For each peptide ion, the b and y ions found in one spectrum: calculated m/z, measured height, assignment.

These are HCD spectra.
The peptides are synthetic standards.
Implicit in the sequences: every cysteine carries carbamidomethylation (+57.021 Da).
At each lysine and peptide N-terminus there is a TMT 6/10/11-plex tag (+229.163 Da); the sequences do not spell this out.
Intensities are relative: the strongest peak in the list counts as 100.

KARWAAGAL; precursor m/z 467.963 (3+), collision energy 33
132.1019	64	y1
203.1390	19	y2
294.2177	3	b1^2
407.7868	8	b3^2
536.3450	9	b5^2
571.8636	19	b6^2
600.3743	100	b7^2
635.8929	77	b8^2
815.4523	4	y8

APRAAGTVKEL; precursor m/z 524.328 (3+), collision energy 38
132.1019	10	y1
277.6842	62	b3^2
301.2073	72	b1
313.2028	6	b4^2
348.7213	7	b5^2
377.2321	14	b6^2
427.7559	14	b7^2
477.2901	17	b8^2
554.3612	5	b3
618.4024	100	y3
635.8876	49	y10^2
655.9191	6	b9^2
717.4708	40	y4
818.5185	22	y5
854.5046	8	b7
875.5400	35	y6
946.5771	13	y7
953.5730	12	b8
1017.6142	17	y8

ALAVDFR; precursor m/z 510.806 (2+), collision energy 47
175.1190	37	y1
301.2073	31	b1
322.1874	100	y2
414.2914	26	b2
437.2143	1	y3
485.3285	29	b3
584.3969	5	b4
699.4238	9	b5

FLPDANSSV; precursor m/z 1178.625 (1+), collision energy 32
377.2386	86	b1
490.3227	100	b2
587.3754	2	b3
689.3101	19	y7
702.4024	54	b4
773.4395	12	b5
802.3941	8	y8
887.4824	15	b6
974.5145	8	b7
1061.5465	5	b8

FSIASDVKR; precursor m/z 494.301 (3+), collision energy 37
175.1190	59	y1
266.6920	4	y2^2
316.2263	100	y3^2
373.7397	3	y4^2
377.2386	17	b1
417.2558	2	y5^2
452.7743	5	y6^2
464.2707	43	b2
509.3163	7	y7^2
552.8323	29	y8^2
577.3547	42	b3
631.4453	9	y3
648.3918	30	b4
653.8922	29	b8^2
735.4238	10	b5
746.4722	3	y4
833.5042	15	y5
850.4508	75	b6
904.5413	22	y6
949.5192	13	b7
1017.6254	4	y7
1104.6575	12	y8

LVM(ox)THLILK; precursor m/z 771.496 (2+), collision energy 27
343.2543	70	b1
376.2757	100	y1
442.3227	67	b2
470.7780	4	b6^2
489.3598	86	y2
527.3201	5	b7^2
550.8386	5	y7^2
583.8621	5	b8^2
589.3581	19	b3
600.3728	27	y8^2
602.4438	57	y3
690.4058	24	b4
715.5280	47	y4
827.4647	31	b5
852.5869	41	y5
940.5488	25	b6
953.6345	27	y6
1053.6328	29	b7
1100.6699	17	y7
1166.7169	19	b8

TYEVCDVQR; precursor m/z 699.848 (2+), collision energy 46
175.1190	88	y1
303.1775	13	y2
331.2179	36	b1
402.2459	71	y3
494.2812	31	b2
517.2729	7	y4
623.3238	100	b3
677.3035	5	y5
722.3922	23	b4
776.3719	9	y6
882.4229	5	b5
905.4146	4	y7
997.4498	23	b6
1068.4779	4	y8

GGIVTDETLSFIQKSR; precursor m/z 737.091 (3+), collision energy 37
175.1190	85	y1
262.1510	12	y2
287.1917	19	b1
344.2131	33	b2
374.2374	8	y4^2
430.7794	6	y5^2
457.2972	62	b3
504.3136	10	y6^2
547.8296	19	y7^2
556.3656	62	b4
604.3716	19	y8^2
619.4089	13	y3
654.8955	31	y9^2
657.4133	31	b5
719.4168	60	y10^2
747.4675	25	y4
772.4402	100	b6
776.9302	6	y11^2
827.4541	19	y12^2
860.5515	19	y5
876.9883	13	y13^2
901.4828	37	b7
933.5303	8	y14^2
1002.5305	33	b8
1007.6199	15	y6
1018.0775	23	b15^2
1094.6520	31	y7
1207.7361	8	y8

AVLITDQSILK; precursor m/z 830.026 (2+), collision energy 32
301.2073	64	b1
376.2757	70	y1
400.2757	90	b2
489.3598	49	y2
513.3598	100	b3
602.4438	17	y3
626.4438	64	b4
689.4759	24	y4
727.4915	19	b5
817.5345	46	y5
842.5185	51	b6
932.5614	21	y6
970.5771	14	b7
1033.6091	54	y7
1057.6091	19	b8
1146.6931	30	y8
1170.6931	11	b9
1259.7772	26	y9
1283.7772	12	b10
1358.8456	13	y10